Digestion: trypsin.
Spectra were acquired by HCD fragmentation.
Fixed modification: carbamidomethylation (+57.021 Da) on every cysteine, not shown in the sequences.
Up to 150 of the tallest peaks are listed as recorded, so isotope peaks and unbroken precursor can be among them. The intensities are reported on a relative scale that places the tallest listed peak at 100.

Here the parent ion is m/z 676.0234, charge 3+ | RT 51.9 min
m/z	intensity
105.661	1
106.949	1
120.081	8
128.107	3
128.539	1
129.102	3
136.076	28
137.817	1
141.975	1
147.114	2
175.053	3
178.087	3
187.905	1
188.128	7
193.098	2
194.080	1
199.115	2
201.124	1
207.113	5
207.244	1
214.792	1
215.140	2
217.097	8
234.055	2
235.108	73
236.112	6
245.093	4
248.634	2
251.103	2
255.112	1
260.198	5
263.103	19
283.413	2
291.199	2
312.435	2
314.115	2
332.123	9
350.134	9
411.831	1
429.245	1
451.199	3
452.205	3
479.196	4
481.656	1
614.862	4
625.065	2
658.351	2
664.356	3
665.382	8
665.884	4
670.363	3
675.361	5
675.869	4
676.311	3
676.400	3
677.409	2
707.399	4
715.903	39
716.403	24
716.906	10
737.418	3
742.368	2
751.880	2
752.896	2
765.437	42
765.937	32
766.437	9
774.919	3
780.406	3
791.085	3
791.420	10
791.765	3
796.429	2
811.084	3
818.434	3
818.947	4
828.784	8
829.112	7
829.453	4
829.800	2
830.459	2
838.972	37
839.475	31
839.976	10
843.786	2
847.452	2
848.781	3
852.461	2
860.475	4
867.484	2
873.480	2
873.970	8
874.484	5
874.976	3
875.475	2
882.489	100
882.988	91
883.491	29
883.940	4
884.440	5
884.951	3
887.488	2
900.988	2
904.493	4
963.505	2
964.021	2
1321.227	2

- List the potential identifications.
  [Acetyl]-GYSFVTTAEREIVRDIK
Certainty: firm, 99%

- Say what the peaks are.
  882.489,y15^2+
882.988,y15^2+ isotope
235.108,a2
765.437,y13^2+
715.903,y12^2+
838.972,y14^2+
765.937,y13^2+ isotope
839.475,y14^2+ isotope
883.491,y15^2+ 2nd isotope
136.076,Y immonium
716.403,y12^2+ isotope
263.103,b2
716.906,y12^2+ 2nd isotope
839.976,y14^2+ 2nd isotope
350.134,b3
332.123,b3-H2O
766.437,y13^2+ 2nd isotope
665.382,y11^2+
120.081,F immonium
873.970,y15-NH3^2+
236.112,a2 isotope
260.198,y2
884.440,b15^2+ isotope
665.884,y11^2+ isotope
883.940,b15^2+
614.862,y10^2+
479.196,b4-H2O
245.093,b2-H2O
129.102,y1-H2O
964.021,y16^2+
251.103,internal YS
147.114,y1
873.480,y15-H2O^2+
201.124,internal VT

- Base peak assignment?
  The signal at m/z 882.489 is annotated y15^2+: the last 15 residues (SFVTTAEREIVRDIK), charge 2+.